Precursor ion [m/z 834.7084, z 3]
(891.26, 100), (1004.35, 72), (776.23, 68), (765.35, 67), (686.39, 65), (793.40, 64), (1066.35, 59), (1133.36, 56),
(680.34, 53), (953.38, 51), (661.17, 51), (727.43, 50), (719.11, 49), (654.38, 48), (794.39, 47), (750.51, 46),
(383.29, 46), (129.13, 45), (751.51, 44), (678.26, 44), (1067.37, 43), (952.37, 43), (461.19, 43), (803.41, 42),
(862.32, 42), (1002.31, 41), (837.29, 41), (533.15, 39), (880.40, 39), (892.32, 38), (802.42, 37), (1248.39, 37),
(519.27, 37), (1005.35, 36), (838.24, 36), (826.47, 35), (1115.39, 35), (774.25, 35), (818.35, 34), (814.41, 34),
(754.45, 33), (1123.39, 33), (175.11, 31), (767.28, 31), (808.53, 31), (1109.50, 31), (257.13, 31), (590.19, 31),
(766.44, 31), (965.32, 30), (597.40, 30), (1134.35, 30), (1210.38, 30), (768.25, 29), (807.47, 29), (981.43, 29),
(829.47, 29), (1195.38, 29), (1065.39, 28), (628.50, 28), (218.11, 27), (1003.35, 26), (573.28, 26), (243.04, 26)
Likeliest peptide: KKFE[Carbamidomethyl]SDC[Carbamidomethyl]IELENNC[Carbamidomethyl]ENLM[Oxidation]R
Confidence: 60%
Lower-ranked matches: KKFESD[Carbamidomethyl]C[Carbamidomethyl]IELENNC[Carbamidomethyl]ENLM[Oxidation]R (5%)
Peak annotations (top candidate): b2++ at 129.13; y1+ at 175.11; y3++ at 218.11; b2+ at 257.13; b4-NH3+ at 573.28; b4+ at 590.19; b10++ at 654.38; y5+ at 678.26; b11++ or y11++ at 719.11; y12++ or b12++ at 776.23; y7+ or b7+ at 952.37; b8+ at 1065.39; y8+ at 1066.35; y8+ M+1 at 1067.37; y17++ at 1123.39; y9+ at 1195.38

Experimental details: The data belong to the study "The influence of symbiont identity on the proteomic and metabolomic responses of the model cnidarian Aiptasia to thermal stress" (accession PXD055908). Sampled organism(s): Exaiptasia diaphana. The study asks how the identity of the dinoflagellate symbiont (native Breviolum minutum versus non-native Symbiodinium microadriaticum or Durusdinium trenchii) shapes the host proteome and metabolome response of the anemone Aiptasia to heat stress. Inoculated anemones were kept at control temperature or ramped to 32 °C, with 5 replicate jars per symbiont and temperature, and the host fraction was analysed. Protease used: trypsin. Instrument: Orbitrap Fusion Lumos; fragmentation: HCD. Fragment masses are of low resolution, good to about 0.5 m/z.